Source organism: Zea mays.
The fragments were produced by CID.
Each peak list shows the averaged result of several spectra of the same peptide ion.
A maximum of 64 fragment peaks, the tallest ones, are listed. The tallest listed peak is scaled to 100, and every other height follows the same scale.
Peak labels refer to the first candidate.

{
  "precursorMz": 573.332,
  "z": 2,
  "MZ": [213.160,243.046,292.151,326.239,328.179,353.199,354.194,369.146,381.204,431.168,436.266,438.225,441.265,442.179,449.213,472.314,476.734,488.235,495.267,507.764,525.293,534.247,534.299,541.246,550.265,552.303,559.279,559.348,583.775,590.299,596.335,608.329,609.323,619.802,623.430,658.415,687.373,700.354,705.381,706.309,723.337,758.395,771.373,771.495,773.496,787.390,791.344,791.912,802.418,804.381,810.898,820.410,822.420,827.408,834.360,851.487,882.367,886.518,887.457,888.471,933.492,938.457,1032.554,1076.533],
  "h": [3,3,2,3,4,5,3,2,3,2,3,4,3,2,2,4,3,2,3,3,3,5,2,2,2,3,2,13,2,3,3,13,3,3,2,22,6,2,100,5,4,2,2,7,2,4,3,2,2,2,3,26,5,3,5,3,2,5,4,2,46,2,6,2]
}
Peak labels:
y3 +FSK: 381.20
y4 +G: 438.23
y6 +GI: 608.33
y7 +P: 705.38
y7 2+: 353.20
y8 +D: 820.41
y9 +L: 933.49
y10 +V: 1032.55
b2 +LV: 213.16
b3 +L: 326.24
b4 +D: 441.27
y7-H2O: 687.37
internal-VLD: 328.18
internal-PGIGFS: 559.28
y6 M+1: 609.32
Peptide: LVLDPGIGFSK 99%
Modifications: none | Formula: C54H88N12O15 | Calculated monoisotopic mass: 1144.6492 Da | Explained intensity: 57% | Order not shown by the fragments: G6-I7, F9-K11